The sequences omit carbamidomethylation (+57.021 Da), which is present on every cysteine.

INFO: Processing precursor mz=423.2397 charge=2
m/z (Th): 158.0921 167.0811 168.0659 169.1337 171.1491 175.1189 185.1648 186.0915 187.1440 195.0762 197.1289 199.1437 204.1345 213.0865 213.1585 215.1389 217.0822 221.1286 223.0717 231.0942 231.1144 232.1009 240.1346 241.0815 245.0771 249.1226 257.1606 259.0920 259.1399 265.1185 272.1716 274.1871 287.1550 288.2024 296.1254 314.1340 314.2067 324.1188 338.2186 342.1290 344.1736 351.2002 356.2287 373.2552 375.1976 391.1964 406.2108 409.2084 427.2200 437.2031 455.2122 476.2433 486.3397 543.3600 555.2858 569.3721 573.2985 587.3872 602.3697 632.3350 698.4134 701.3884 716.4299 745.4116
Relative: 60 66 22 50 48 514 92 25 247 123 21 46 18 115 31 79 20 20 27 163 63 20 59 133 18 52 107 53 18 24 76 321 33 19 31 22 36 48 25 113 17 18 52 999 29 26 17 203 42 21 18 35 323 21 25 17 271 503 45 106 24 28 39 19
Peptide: EETIVVR
Estimated confidence: secure, 99%
Elemental formula: C36H64N10O13
Bond coverage: 6 of 6
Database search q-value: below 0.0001
Source protein: Probable outer membrane protein (PA1041, Q9I4T3)
Residues: 95-101
Protein's organism: Pseudomonas aeruginosa
Order taken from the database: none
Peak identities:
ion	m/z
y1-NH3+	158.0921
int(VV-CO)	171.1491
y1+	175.1189
int(IV-CO)	185.1648
int(TI-CO)	187.1440
int(TI-H2O)	197.1289
int(VV)	199.1437
int(IV)	213.1585
int(TI)	215.1389
a2+	231.0942
b2-H2O+	241.0815
y2-NH3+	257.1606
b2+	259.0920
y2+	274.1871
int(TIV)	314.2067
b3-H2O+	342.1290
y3-NH3+	356.2287
y3+	373.2552
b4-H2O+	455.2122
y4+	486.3397
y5-H2O+	569.3721
y5+	587.3872
y6-H2O+	698.4134
y6+	716.4299

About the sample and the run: Taxonomy: Pseudomonas aeruginosa PAO1. Sample conditions: material: cells; medium: M9 minimal medium; time: 16 h (mid-log phase). The proteins underwent trypsin digestion. The instrument was Q Exactive.